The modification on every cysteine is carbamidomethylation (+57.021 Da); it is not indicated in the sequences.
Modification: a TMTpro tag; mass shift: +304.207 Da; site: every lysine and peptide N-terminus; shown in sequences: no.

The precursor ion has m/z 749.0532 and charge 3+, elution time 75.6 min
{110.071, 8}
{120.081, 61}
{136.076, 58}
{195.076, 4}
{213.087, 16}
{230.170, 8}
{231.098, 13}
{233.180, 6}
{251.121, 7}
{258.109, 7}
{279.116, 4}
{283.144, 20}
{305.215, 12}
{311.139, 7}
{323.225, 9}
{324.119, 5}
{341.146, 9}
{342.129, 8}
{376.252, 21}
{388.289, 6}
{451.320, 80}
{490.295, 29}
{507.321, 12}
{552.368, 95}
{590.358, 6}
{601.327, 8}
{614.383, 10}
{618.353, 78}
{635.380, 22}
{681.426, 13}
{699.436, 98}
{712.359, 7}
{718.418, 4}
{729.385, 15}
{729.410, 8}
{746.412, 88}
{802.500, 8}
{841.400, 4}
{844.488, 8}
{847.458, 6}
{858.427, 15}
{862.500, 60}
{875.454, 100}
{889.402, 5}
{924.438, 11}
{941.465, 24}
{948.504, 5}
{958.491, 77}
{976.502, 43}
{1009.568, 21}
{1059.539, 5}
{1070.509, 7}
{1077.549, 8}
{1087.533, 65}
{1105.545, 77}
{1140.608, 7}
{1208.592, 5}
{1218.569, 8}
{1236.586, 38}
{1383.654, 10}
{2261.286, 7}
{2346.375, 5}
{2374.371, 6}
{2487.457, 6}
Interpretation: ANQQETEMFYFTK (prob. 99%)
Modifications: only the fixed ones
Molecular formula: C89[13C]14H155N19[15N]4O30S
Monoisotopic mass: 2244.1382 Da
Cleavages seen: 12 of 12
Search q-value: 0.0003
Source protein: SLIT-ROBO Rho GTPase activating protein 3 (Srgap3, A0A8I6GHT9)
Position in protein: 430-442
Species: Rattus norvegicus
Measured neutral mass: 2244.138 Da
Order taken from the database: none
Peak identities: 120.081 [F immonium], 136.076 [Y immonium], 213.087 [int. ET-H2O], 231.098 [int. ET], 251.121 [int. MF-CO], 258.109 [int. QE], 279.116 [int. MF], 283.144 [int. FY-CO], 305.215 [tag ion], 311.139 [int. FY], 376.252 [b1], 451.320 [y1], 490.295 [b2], 552.368 [y2], 590.358 [a3], 601.327 [b3-NH3], 618.353 [b3], 681.426 [y3-H2O], 699.436 [y3], 718.418 [a4], 729.385 [b4-NH3], 746.412 [b4], 844.488 [y4-H2O], 847.458 [a5], 858.427 [b5-NH3], 862.500 [y4], 875.454 [b5], 948.504 [a6], 958.491 [b6-H2O], 976.502 [b6], 1009.568 [y5], 1077.549 [a7], 1087.533 [b7-H2O], 1105.545 [b7], 1140.608 [y6], 1208.592 [a8], 1218.569 [b8-H2O], 1236.586 [b8], 1383.654 [b9]

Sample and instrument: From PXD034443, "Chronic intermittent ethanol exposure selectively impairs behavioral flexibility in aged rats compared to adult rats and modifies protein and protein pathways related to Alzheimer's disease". The sample was prepared from Rattus norvegicus. The digest was prepared with trypsin. MS used: Q Exactive HF.